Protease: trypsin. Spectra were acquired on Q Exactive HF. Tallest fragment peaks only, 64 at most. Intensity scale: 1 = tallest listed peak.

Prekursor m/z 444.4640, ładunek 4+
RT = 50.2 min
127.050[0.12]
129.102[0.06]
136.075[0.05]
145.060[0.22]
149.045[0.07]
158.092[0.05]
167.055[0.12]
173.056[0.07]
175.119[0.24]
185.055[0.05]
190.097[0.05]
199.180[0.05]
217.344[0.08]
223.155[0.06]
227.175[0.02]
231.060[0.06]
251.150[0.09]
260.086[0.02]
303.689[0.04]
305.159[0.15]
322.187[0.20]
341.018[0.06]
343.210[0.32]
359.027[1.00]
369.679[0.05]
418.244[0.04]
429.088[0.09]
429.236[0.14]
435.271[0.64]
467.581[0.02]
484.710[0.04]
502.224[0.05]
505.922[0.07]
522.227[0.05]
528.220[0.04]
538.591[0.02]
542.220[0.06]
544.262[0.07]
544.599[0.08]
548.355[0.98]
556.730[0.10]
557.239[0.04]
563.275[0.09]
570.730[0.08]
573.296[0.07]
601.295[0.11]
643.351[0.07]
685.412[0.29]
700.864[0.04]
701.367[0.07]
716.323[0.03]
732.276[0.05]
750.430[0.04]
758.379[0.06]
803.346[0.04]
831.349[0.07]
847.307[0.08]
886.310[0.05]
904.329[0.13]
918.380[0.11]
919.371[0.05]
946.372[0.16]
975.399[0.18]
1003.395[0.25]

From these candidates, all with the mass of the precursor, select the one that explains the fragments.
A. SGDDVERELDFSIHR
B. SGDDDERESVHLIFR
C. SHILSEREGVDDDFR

B. How many b and y ions does each candidate match? 9 for A, 17 for B and 3 for C.

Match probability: 99%
Interpreted peaks: 127.050 b2-H2O | 145.060 b2 | 158.092 y1-NH3 | 173.056 int GD | 175.119 y1 | 199.180 int LI-CO | 223.155 int HL-CO | 227.175 int LI | 231.060 int DD | 251.150 int HL | 260.086 b3 | 305.159 y2-NH3 | 322.187 y2 | 343.210 y5++ | 418.244 y3-NH3 | 429.236 y10+++ | 435.271 y3 | 467.581 y11+++ | 502.224 int ERES | 505.922 y12+++ | 544.262 y13+++ | 544.599 y13+++ M+1 | 548.355 y4 | 563.275 y14+++ | 643.351 y10++ | 685.412 y5 | 700.864 y11++ | 701.367 y11++ M+1 | 758.379 y12++ | 886.310 b8-H2O | 904.329 b8